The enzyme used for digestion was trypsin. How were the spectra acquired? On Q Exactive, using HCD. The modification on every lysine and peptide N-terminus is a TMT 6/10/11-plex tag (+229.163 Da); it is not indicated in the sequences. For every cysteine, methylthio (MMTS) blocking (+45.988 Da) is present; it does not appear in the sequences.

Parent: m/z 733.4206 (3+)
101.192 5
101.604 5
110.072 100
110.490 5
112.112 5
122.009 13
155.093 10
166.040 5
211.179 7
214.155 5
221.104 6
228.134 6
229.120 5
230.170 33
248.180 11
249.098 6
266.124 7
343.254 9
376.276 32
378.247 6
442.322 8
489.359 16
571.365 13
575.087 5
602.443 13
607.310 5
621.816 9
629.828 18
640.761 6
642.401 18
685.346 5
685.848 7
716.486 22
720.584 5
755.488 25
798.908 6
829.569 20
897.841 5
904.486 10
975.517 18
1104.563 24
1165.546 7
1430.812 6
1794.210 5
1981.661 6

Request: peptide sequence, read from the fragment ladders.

The precursor has m/z 733.4206 and charge 3+, which gives a neutral mass of 2197.240 Da.

y series | from C-terminus | start H2O + H+ (19.018):
y1 376.276: +357.258 = K(+229.16)
y2 489.359: +113.083 = L/I
y3 602.443: +113.084 = L/I
y4 716.486: +114.043 = N
y5 829.569: +113.083 = L/I
MH+ - last y ion: 1368.68 = unidentified residues

Stepping through the b ions from the N-terminus, beginning from a proton (1.007):
b1 343.254: +342.247 = L/I with the terminal +229.16
b2 442.322: +99.068 = V
b3 571.365: +129.043 = E
b4 642.401: +71.036 = A
b5 755.488: +113.087 = L/I
b6 904.486: +148.998 = C(+45.99)
b7 975.517: +71.031 = A
b8 1104.563: +129.046 = E

Given the precursor mass, the b ion at 1104.563 and the y ion at 829.569 break bonds that are 265.12 apart: a gap (could be H + Q, in either order)

Combined: LVEALCAE(265.12 Da)LNLLK. These steps give only the mass of each gap. Read L as L or I.

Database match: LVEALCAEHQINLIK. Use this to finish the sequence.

265.12 = HQ (calculated 265.117)
Total: 2197.237 Da calculated, 2197.240 Da from the precursor.

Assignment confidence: 99%
Assigned peaks:
ion	m/z
immonium H	110.072
internal-IN	228.134
internal-VE	229.120
whole tag	230.170
internal-HQ	266.124
b1	343.254
y1	376.276
b2	442.322
y2	489.359
b3	571.365
y3	602.443
b4	642.401
b10 2+	685.346
b10 2+ isotope	685.848
y4	716.486
b5	755.488
b12 2+	798.908
y5	829.569
b6	904.486
b7	975.517
b8	1104.563